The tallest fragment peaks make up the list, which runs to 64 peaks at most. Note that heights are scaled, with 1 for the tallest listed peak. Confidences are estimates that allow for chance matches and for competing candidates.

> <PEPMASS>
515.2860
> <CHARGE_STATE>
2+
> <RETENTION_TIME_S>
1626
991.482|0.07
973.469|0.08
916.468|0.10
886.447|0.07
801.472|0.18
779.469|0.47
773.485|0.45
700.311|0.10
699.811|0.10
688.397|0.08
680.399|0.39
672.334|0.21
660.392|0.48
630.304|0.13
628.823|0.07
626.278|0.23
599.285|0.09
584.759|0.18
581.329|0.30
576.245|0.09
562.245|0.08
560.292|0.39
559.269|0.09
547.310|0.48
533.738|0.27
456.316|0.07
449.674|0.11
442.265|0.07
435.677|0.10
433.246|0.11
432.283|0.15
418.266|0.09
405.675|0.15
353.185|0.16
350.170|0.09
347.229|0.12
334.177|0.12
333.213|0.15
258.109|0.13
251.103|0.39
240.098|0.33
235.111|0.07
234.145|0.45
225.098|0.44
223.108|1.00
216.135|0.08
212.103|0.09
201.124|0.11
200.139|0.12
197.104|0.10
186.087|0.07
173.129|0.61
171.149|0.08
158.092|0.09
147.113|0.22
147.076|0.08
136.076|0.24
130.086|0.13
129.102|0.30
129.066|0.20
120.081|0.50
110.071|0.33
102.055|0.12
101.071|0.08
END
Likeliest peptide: SYVVYALSK [99%]
PTMs: none | Molecular formula: C49H76N10O14 | Precursor mass error: +3.1 ppm | Protein: Tetracyclin repressor-like C-terminal domain-containing protein (Celly_3161, F0RE23) | Position in protein: 101-109 | Species: Cellulophaga lytica | Neutral mass: 1028.557 Da | Residues the ladder does not order: S1-Y2
Annotation:
a2 223.108
y7 779.469
y2 234.145
y6 680.399
b2 251.103
y1-H2O 129.102
y5 581.329
Imm-Y 136.076
y1 147.113
y1-NH3 130.086
y3 347.229
int(VYA) 334.177
int(VVYA) 433.246
y4-NH3(2+) 201.124
y4 418.266
b3 350.170
y2-H2O 216.135
Probable co-eluting peptide: EQLLDVVSK, charge 2, m/z 515.79; its peaks: b2 258.109, y3 333.213, y4 432.283, y5 547.310, y6 660.392

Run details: Species in the dataset: Cellulophaga lytica and Pseudosulfitobacter pseudonitzschiae. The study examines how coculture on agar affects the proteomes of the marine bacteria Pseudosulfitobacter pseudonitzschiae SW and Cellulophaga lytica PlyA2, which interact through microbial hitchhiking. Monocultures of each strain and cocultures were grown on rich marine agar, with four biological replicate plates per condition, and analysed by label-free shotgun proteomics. Enzyme: trypsin. Spectra from Orbitrap Exploris 480, fragmentation method HCD.